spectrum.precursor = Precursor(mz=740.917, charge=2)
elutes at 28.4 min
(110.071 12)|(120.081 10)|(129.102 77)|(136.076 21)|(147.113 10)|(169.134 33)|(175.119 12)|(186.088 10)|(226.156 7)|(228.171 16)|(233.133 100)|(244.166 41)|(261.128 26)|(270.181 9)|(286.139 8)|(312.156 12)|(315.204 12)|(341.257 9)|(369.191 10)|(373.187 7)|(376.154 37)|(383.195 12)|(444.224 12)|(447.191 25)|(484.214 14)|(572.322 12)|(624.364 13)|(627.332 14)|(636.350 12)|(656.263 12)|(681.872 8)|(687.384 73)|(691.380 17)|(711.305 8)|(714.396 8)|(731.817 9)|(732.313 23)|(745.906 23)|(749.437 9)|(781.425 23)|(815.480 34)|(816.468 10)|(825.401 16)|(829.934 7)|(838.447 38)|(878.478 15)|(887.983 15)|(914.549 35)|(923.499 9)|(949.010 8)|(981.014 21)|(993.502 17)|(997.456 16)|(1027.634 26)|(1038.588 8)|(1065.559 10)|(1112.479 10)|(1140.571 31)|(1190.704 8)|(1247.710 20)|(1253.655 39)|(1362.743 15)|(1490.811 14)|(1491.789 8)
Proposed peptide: VKLFDELGFERK
Confidence: 99%
Modifications: none; Chemical formula: C69H109N17O19; Matched intensity: 22%; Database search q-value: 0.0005; Protein match: Alanine--tRNA ligase (alaS, P61710); Taxon: Methanococcus maripaludis; Neutral mass: 1479.819 Da; Order taken from the database: G8-R11
Interpreted peaks: imm(F) 120.081, y1-H2O+ 129.102, y1+ 147.113, b2+ 228.171, b3+ 341.257, y10++ 627.332, y5+ 636.350, y11++ 691.380, y6+ 749.437, y7+ 878.478, y8+ 993.502, y9+ 1140.571, y10+ 1253.655
Probably mixed in: M[+15.9949]IDAVNAGADGYIVKPFQAPK, charge 3, m/z 741.05; its peaks: y2+ 244.166, b2+ 261.128, y3+ 315.204, b3+ 376.154, b4+ 447.191, y6+ 687.384, y7+ 815.480, y8+ 914.549, y9+ 1027.634, y10+ 1190.704, y12+ 1362.743, y14+ 1490.811

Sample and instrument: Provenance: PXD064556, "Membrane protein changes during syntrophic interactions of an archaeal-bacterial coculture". The study covers Nitratidesulfovibrio vulgaris str. Hildenborough and Methanococcus maripaludis S2. Sample details: treatment: monoculture; material: whole cells; medium: CCMA medium, anaerobic, 37 °C; time: stationary phase. Proteins were subjected to digestion with trypsin. Mass spectrometer: Orbitrap Exploris 480. Fragmentation method: HCD.